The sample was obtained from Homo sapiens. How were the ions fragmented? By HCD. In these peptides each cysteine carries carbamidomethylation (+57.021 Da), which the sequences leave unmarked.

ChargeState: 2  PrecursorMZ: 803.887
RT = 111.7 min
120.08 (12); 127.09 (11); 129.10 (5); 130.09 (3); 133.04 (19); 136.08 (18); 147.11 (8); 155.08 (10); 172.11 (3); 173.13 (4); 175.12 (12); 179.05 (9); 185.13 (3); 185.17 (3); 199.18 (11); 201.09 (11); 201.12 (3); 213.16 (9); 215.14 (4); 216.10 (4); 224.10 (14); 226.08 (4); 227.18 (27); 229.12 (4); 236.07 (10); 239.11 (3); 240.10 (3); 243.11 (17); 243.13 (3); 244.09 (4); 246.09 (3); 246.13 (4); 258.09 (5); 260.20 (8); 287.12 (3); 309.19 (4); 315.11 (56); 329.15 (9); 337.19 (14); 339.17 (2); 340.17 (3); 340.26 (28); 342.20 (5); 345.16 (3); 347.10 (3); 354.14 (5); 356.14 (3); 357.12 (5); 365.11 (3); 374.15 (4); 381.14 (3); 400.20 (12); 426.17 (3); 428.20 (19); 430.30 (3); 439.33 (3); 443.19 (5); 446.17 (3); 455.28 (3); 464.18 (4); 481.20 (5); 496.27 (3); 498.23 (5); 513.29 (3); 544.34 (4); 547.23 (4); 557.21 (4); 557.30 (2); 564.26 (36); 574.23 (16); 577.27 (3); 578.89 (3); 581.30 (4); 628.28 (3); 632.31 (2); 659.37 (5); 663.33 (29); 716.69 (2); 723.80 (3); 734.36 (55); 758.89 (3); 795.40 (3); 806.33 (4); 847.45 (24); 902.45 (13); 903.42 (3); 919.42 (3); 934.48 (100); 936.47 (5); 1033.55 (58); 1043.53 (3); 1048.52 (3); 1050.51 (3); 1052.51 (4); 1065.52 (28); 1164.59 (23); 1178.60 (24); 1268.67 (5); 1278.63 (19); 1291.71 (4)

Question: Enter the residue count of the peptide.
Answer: 15 amino acid residues.

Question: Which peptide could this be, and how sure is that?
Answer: AEQNMVSIAVGCATR
How sure: confident, 99%

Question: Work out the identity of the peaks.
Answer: 175.12 = y1 +R, 564.26 = y5, 663.33 = y6 +V, 734.36 = y7 +A, 847.45 = y8 +I, 934.48 = y9 +S, 1033.55 = y10 +V, 1164.59 = y11 +M, 1278.63 = y12 +N, 201.09 = b2 +AE, 329.15 = b3 +Q, 443.19 = b4 +N, 574.23 = b5 +M, 1043.53 = b10, 547.23 = y5-NH3, 426.17 = b4-NH3, 557.21 = b5-NH3, 173.13 = int SI-CO, 185.13 = int IA, 201.12 = int SI, 243.11 = int QN, 246.09 = int NM, 345.16 = int NMV, 374.15 = int QNM, 133.04 = imm. C(cam)

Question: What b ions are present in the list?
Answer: b2, b3, b4, b5 and b10.

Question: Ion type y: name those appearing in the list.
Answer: y1, y5, y6, y7, y8, y9, y10, y11 and y12.

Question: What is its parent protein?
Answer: Transketolase (TKT, P29401), residues 365 to 379.

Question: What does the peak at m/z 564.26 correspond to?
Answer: m/z 564.26 is assigned as y5, that is, the last 5 residues (GCATR), charge 1+.